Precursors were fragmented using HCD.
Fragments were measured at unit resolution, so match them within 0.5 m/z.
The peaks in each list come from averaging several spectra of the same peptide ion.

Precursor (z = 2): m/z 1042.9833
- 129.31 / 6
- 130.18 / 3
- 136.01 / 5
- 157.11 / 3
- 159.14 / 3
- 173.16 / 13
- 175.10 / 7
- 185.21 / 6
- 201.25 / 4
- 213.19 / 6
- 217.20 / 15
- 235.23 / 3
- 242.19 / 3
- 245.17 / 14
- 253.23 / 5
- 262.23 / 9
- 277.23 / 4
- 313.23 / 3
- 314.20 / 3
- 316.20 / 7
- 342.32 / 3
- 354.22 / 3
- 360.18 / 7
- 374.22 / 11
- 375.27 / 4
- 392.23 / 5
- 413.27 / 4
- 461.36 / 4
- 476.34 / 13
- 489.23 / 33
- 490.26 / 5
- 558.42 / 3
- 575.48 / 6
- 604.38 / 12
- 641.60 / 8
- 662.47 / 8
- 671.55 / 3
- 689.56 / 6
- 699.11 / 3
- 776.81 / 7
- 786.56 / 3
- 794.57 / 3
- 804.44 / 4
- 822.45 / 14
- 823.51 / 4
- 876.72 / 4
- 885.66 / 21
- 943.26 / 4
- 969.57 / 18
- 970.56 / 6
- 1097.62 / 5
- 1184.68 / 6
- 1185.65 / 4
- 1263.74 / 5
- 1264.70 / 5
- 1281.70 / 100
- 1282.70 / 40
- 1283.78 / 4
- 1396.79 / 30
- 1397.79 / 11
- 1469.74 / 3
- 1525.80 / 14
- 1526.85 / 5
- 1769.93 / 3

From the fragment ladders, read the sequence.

Precursor at m/z 1042.9833 and 2+, hence neutral mass 2083.952 Da.

y series, C-terminal end first, starting from the mass of water plus a proton (19.018):
y1 175.10: +156.08 = R
y2 262.23: +87.13 = S
y3 375.27: +113.04 = L/I
y4 476.34: +101.07 = T
y5 575.48: +99.14 = V
y6 662.47: +86.99 = S
y? 822.45: +159.98 = maybe C + G; order not shown
y? 969.57: +147.12 = F
y? 1097.62: +128.05 = K/Q
y? 1184.68: +87.06 = S
y? 1281.70: +97.02 = P
y? 1396.79: +115.09 = D
y? 1525.80: +129.01 = E
y? 1769.93: +244.13 = maybe D + E, or F + P, or L/I + M, or M(+15.99) + P; order not shown
Intact peptide (MH+) less the final y ion: 315.03 = maybe E + W; order not shown

With a proton (1.007) as the starting point, the b ladder from the N-terminus reads:
b2 201.25: +200.24 = maybe A + E, or C + P, or L/I + S, or T + V; order not shown
b3 316.20: +114.95 = D
b4 413.27: +97.07 = P

Joining the ladders at b 413.27 and y 1525.80: 146.90 = F

These singly charged ions give only part of the sequence: {200.24}DPFEDPS(K/Q)F{159.98}SVTLSR. Read L as L or I.

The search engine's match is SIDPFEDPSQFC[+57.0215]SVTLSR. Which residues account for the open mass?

SI accounts for the 200.24 gap (calc. 200.116).
C[+57.0215] accounts for the 159.98 gap (calc. 160.031).
Total: 2083.952 Da calculated, 2083.952 Da from the precursor.

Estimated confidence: confident, 99%
Marked peaks: 175.10 y1 | 262.23 y2 | 375.27 y3 | 476.34 y4 | 575.48 y5 | 662.47 y6 | 822.45 y7 | 969.57 y8 | 1097.62 y9 | 1184.68 y10 | 1281.70 y11 | 641.60 y11^2+ | 1396.79 y12 | 699.11 y12^2+ | 1525.80 y13 | 1769.93 y15 | 885.66 y15^2+ | 201.25 b2 | 316.20 b3 | 413.27 b4 | 157.11 y1-18 | 245.17 y2-17 | 558.42 y5-17 | 173.16 a2 | 823.51 y7 iso1 | 1185.65 y10 iso1 | 1282.70 y11 iso1 | 1397.79 y12 iso1 | 1526.85 y13 iso1